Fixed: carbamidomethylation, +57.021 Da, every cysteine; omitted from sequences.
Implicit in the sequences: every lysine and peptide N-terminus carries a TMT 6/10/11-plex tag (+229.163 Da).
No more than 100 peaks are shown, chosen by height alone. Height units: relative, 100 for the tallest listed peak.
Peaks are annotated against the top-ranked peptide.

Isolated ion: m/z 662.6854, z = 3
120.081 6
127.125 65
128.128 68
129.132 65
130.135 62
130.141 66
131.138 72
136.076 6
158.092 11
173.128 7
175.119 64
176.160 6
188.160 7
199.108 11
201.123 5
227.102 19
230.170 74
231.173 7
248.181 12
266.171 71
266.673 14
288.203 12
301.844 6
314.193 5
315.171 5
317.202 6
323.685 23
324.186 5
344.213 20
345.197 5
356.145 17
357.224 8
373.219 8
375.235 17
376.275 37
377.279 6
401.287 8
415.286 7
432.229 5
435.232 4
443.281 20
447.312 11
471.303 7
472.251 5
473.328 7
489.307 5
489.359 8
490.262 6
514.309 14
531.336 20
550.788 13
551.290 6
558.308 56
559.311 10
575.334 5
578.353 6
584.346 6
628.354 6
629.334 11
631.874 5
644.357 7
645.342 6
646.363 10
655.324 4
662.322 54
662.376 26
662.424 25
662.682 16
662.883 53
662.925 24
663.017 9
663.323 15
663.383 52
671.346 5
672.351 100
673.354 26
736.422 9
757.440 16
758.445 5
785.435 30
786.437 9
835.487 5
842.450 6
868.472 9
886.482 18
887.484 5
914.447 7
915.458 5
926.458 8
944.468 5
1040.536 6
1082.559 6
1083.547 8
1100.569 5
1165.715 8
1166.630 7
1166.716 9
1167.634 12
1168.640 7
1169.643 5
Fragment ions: 672.35 = b4; 230.17 = whole tag; 131.14 = reporter; 266.17 = y4++; 128.13 = reporter; 130.14 = reporter; 129.13 = reporter; 127.13 = reporter; 175.12 = y1; 130.14 = reporter; 558.31 = b3; 785.44 = b5; 673.35 = b4 M+1; 323.69 = y5++; 344.21 = b1; 443.28 = b2; 531.34 = y4; 227.10 = int(PE); 886.48 = b6; 356.15 = int(PEE); 757.44 = a5; 662.68 = parent+++; 266.67 = y4++ M+1; 514.31 = y4-NH3; 550.79 = y9++; 199.11 = int(TP); 629.33 = y5-NH3; 158.09 = y1-NH3; 646.36 = y5; 559.31 = b3 M+1; 663.02 = parent+++ M+1; 786.44 = b5 M+1; 868.47 = b6-H2O; 373.22 = y6++; 1083.55 = y9-NH3; 357.22 = int(SLR); 415.29 = a2; 173.13 = int(SL-CO); 644.36 = a4; 231.17 = whole tag M+1; 551.29 = y9++ M+1; 628.35 = y5-H2O; 1082.56 = y9-H2O; 472.25 = int(N(+0.98)SLR); 315.17 = y5-NH3++; 887.48 = b6 M+1; 1100.57 = y9; 324.19 = y5++ M+1; 758.45 = a5 M+1; 314.19 = y2-NH3; 201.12 = int(SL); 655.32 = b4-NH3
First choice: NVDNLTPEEVN(+0.98)SLRR, probability 0.99
Modified residues: deamidation on N11
Elemental formula: C80[13C]4H141N24[15N]O30
Calculated monoisotopic mass: 1985.0381 Da
Intensity explained: 68%
Backbone bonds with an ion: 10 of 14
From protein: Hemocyanin type 2 (A0A7R6MNQ8)
Location: 818-832
Neutral mass: 1985.034 Da

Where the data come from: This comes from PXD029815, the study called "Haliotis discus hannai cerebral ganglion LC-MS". Taxon: Haliotis discus hannai. Sample conditions: run type: fraction series; material: cerebral ganglion; time of day: 00:00 (group D) and 12:00 (group L) mixed in TMT set. Digestion was done with trypsin. Precursors were fragmented using HCD; instrument: LTQ FT.